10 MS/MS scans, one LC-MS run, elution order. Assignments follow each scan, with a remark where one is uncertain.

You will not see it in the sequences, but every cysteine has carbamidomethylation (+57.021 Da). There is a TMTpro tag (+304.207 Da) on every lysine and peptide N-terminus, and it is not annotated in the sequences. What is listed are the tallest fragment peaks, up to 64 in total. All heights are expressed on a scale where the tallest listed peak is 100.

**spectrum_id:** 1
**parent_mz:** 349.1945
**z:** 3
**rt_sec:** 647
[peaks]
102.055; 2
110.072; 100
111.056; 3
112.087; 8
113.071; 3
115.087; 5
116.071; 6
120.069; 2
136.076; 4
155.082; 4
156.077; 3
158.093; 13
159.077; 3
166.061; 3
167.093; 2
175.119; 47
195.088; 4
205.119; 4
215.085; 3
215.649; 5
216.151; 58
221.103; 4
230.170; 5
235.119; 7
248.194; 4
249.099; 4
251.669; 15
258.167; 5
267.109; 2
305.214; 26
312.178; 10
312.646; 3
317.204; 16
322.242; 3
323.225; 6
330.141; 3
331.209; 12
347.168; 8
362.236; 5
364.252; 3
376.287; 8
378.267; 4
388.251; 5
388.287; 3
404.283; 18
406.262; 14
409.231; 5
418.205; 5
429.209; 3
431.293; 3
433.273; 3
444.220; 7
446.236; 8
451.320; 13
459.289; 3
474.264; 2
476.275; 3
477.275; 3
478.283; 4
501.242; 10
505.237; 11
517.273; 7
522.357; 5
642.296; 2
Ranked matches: {"VHSAGDR": "favoured"}
Assignments: 110.072 Imm-H, 112.087 Imm-R-NH3, 158.093 y1-NH3, 175.119 y1, 305.214 intact tag, 312.646 y6-H2O++, 330.141 y3-NH3, 347.168 y3, 376.287 a1, 404.283 b1, 418.205 y4, 505.237 y5, 642.296 y6

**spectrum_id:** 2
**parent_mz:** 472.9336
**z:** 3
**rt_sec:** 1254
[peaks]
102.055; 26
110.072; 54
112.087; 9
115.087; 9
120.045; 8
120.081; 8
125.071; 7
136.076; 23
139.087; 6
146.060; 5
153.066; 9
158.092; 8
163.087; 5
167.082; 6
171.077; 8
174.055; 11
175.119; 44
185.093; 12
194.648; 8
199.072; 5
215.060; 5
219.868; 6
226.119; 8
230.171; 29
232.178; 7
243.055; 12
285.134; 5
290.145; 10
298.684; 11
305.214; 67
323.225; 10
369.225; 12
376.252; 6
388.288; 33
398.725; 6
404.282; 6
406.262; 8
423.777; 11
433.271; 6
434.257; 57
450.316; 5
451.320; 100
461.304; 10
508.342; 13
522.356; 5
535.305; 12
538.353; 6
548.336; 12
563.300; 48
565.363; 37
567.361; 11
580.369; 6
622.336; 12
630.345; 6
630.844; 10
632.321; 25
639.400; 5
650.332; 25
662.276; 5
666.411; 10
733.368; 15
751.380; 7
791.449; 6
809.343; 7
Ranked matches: {"EESTTNK": "probable"}
Calculated mass: 1415.7753 Da
Backbone bonds with an ion: 6 of 6
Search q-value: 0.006
Assignments: 102.055 Imm-E, 305.214 intact tag, 406.262 a1, 434.257 b1, 451.320 y1, 535.305 a2, 548.336 y2-NH3, 563.300 b2, 565.363 y2, 622.336 a3, 632.321 b3-H2O, 650.332 b3, 666.411 y3, 733.368 b4-H2O, 751.380 b4

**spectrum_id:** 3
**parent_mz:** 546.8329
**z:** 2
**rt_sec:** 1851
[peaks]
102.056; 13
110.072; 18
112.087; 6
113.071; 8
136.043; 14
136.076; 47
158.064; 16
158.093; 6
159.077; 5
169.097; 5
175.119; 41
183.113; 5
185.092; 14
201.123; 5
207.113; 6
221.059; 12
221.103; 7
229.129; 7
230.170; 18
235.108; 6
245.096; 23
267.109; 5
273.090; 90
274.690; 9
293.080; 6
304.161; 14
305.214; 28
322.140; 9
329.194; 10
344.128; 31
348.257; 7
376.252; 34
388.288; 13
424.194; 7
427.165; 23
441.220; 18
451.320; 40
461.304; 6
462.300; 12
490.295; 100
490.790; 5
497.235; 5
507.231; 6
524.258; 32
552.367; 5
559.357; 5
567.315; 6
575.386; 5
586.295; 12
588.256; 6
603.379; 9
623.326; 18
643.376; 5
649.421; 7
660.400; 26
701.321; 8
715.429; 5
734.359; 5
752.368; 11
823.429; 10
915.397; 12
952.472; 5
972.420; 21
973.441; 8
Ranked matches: unidentified

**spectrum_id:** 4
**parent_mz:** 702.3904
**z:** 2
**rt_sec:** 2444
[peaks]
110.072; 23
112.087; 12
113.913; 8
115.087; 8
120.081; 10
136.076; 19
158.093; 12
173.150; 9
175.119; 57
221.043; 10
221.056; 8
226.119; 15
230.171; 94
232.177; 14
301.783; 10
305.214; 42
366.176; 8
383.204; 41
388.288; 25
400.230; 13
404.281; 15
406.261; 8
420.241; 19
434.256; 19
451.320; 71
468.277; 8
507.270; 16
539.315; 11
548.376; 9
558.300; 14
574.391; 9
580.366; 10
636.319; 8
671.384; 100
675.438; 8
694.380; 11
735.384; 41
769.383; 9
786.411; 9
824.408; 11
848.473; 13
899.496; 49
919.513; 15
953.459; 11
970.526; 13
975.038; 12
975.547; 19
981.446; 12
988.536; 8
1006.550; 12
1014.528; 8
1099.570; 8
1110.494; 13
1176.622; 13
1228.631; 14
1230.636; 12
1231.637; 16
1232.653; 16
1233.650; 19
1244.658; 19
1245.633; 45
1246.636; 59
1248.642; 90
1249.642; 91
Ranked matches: no reliable match
Part of the spectrum fits: SDIDIASPQR (2+, m/z 703.38): 175.119 y1, 400.230 y3, 507.270 b2, 558.300 y5, 671.384 y6, 735.384 b4, 786.411 y7, 848.473 b5, 899.496 y8, 1014.528 y9

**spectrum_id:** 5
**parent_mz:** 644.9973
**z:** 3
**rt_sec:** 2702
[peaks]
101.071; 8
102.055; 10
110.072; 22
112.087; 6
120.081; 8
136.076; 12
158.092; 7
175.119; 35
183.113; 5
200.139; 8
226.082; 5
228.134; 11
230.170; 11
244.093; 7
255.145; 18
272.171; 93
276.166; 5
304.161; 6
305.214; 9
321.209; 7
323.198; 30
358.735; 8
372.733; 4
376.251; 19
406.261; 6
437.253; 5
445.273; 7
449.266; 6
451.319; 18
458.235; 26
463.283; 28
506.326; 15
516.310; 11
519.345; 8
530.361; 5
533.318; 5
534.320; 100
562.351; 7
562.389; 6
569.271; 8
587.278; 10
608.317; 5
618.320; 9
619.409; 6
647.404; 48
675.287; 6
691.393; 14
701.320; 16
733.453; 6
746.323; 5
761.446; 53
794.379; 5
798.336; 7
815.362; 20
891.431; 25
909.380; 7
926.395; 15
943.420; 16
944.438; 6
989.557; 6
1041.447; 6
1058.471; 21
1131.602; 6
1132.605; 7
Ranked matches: {"ASALNLDQNNEGEPR selected as M+1": "probable"}
Calculated mass: 1930.9669 Da
Backbone bonds with an ion: 12 of 14
Assignments: 101.071 Imm-Q, 102.055 Imm-E, 112.087 Imm-R-NH3, 158.092 y1-NH3, 175.119 y1, 200.139 internal LN-CO, 228.134 internal LN, 244.093 internal DQ, 255.145 y2-NH3, 272.171 y2, 305.214 intact tag, 376.251 b1, 445.273 b2-H2O, 458.235 y4, 463.283 b2, 506.326 a3, 516.310 b3-H2O, 534.320 b3, 569.271 y5-H2O, 587.278 y5, 619.409 a4, 647.404 b4, 701.320 y6, 733.453 a5, 761.446 b5, 798.336 y7-NH3, 815.362 y7, 926.395 y8-NH3, 943.420 y8, 989.557 b7

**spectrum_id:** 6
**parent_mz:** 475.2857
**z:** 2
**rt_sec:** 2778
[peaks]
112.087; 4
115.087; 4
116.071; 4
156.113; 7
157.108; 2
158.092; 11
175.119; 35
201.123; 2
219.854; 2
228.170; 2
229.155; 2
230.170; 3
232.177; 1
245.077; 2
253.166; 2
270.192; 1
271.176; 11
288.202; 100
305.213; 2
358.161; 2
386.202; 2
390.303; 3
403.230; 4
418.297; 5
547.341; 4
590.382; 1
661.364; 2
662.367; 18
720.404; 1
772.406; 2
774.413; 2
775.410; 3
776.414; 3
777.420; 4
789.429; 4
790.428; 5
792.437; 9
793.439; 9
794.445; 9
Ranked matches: no reliable match

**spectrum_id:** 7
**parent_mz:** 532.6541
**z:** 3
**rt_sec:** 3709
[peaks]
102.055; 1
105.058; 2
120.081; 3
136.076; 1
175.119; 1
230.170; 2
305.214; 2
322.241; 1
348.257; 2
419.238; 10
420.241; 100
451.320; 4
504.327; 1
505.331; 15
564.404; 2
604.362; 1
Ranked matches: {"EAVEGELLK": "favoured"}
Assignments: 102.055 Imm-E, 305.214 intact tag, 451.320 y1, 564.404 y2, 604.362 b3

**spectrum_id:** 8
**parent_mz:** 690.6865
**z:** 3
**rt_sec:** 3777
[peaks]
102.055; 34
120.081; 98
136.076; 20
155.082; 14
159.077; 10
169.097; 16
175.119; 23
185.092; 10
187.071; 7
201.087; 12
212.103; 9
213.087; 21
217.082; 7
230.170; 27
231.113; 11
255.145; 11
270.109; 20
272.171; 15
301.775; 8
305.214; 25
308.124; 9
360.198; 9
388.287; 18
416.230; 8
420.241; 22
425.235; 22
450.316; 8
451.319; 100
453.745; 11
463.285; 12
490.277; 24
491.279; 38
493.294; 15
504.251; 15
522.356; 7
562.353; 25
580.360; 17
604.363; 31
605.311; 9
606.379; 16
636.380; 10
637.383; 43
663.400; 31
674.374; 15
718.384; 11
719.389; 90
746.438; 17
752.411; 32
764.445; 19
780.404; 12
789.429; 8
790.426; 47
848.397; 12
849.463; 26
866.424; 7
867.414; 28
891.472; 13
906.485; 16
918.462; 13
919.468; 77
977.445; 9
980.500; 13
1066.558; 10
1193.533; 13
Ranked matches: {"STIGTLSEENEDAFPR": "probable"}
Calculated mass: 2069.0238 Da
Backbone bonds with an ion: 9 of 15
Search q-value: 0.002
Assignments: 102.055 Imm-E, 120.081 Imm-F, 175.119 y1, 255.145 y2-NH3, 272.171 y2, 305.214 intact tag, 490.277 y4, 493.294 b2, 605.311 y5, 606.379 b3, 663.400 b4, 746.438 b5-H2O, 764.445 b5, 848.397 y7

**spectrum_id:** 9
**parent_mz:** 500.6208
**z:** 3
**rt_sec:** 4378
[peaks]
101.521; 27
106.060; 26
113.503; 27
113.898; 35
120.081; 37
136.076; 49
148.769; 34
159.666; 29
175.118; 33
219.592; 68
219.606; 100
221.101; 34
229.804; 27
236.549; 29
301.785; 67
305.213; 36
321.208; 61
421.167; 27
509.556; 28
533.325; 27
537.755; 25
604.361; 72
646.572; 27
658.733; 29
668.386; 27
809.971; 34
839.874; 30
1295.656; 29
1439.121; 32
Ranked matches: unknown

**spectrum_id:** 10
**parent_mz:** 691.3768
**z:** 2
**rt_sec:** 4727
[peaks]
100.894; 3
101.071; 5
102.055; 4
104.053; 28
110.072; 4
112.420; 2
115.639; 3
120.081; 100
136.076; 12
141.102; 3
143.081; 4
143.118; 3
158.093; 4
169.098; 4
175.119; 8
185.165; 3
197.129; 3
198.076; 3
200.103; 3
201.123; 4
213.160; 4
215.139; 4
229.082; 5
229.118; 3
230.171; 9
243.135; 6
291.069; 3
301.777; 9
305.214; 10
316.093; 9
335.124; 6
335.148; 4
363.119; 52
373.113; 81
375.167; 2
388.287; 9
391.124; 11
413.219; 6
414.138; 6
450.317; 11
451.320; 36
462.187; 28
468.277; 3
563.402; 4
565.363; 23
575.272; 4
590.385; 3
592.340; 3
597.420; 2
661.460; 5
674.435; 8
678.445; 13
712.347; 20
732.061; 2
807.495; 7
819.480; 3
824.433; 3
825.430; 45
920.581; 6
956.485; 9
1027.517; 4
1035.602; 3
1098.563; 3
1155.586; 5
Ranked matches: unassigned

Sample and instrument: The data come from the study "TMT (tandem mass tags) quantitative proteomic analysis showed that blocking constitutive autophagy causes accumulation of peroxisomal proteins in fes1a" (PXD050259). Species: Arabidopsis thaliana. Sample conditions: material: seedlings; medium: MS solid medium. Proteins were digested with trypsin. The instrument was Q Exactive HF, and the fragmentation method was HCD.